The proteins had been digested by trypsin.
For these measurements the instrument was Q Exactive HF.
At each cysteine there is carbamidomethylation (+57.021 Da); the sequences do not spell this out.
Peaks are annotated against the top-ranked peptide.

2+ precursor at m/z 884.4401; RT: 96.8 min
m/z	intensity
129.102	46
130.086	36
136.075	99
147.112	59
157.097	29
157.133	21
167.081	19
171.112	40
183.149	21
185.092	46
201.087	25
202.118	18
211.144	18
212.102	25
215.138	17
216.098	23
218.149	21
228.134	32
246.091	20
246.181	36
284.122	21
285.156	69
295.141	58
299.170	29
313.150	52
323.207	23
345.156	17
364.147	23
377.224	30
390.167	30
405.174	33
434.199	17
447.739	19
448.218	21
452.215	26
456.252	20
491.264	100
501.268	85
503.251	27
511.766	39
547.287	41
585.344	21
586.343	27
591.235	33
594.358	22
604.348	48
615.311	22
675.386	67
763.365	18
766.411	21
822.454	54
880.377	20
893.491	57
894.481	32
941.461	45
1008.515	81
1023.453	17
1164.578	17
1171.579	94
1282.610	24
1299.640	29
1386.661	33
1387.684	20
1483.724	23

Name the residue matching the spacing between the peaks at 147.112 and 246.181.
With a residue mass of 99.068, valine (V) matches the gap of 99.069.

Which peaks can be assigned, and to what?
y1 +K 147.112, y2 +V 246.181, y3 +M 377.224, y4 +N 491.264, y5 +I 604.348, y6 +A 675.386, y7 +F 822.454, y8 +A 893.491, y9 +D 1008.515, y10 +Y 1171.579, y11 +Q 1299.640, y12 +S 1386.661, y13 +P 1483.724, b2 +LG 171.112, b3 +N 285.156, y1-H2O 129.102, y1-NH3 130.086, y11-NH3 1282.610, b5-NH3 452.215, internal PS-CO 157.097, internal PS-H2O 167.081, internal PS 185.092, internal NP 212.102, internal SQ 216.098, internal IN 228.134, internal NM 246.091, internal PSQ-H2O 295.141, internal AIN 299.170, internal PSQ 313.150, internal NMV 345.156, internal DAFA 405.174, imm(Y) 136.075

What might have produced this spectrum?
LGNPSQYDAFAINMVK, secure